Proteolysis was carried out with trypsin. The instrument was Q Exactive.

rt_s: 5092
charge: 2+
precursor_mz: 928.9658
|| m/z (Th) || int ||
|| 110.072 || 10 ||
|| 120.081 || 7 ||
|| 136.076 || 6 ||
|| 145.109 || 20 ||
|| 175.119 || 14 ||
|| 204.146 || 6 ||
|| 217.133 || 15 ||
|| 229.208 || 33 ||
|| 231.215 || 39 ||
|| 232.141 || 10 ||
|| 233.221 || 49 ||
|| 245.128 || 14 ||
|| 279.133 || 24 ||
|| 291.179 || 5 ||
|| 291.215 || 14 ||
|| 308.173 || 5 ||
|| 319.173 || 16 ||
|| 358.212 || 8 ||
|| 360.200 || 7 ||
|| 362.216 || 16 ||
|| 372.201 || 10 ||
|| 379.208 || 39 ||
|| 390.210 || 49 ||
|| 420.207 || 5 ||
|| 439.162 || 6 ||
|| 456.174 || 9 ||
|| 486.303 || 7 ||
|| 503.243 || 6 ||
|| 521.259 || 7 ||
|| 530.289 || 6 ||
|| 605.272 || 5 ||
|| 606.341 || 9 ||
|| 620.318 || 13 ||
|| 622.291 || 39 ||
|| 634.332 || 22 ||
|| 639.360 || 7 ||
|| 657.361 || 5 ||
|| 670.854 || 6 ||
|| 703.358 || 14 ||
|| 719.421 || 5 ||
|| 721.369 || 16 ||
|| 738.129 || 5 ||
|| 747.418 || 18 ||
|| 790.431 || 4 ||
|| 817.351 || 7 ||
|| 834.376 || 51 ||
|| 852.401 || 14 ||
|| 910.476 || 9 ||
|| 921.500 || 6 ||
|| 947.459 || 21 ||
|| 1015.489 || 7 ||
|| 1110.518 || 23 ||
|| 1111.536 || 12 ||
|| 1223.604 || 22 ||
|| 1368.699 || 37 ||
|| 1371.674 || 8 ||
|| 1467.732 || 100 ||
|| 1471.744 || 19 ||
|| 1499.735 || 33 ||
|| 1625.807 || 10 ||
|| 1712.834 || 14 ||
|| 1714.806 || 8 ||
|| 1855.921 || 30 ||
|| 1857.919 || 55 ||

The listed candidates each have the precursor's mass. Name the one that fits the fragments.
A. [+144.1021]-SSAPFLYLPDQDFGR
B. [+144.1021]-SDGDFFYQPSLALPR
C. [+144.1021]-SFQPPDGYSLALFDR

Candidate A.

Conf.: 99%
Peak annotations: 120.081 F immonium; 136.076 Y immonium; 145.109 intact tag; 175.119 y1; 204.146 a1; 217.133 internal-PF-CO; 232.141 b1; 245.128 internal-PF; 291.179 a2; 319.173 b2; 358.212 internal-PFL; 362.216 a3; 372.201 b3-H2O; 379.208 y3; 390.210 b3; 456.174 internal-PDQD; 605.272 y5-NH3; 606.341 a5; 622.291 y5; 634.332 b5; 719.421 a6; 747.418 b6; 817.351 y7-NH3; 834.376 y7; 910.476 b7; 947.459 y8; 1110.518 y9; 1223.604 y10; 1467.732 y12; 1625.807 b13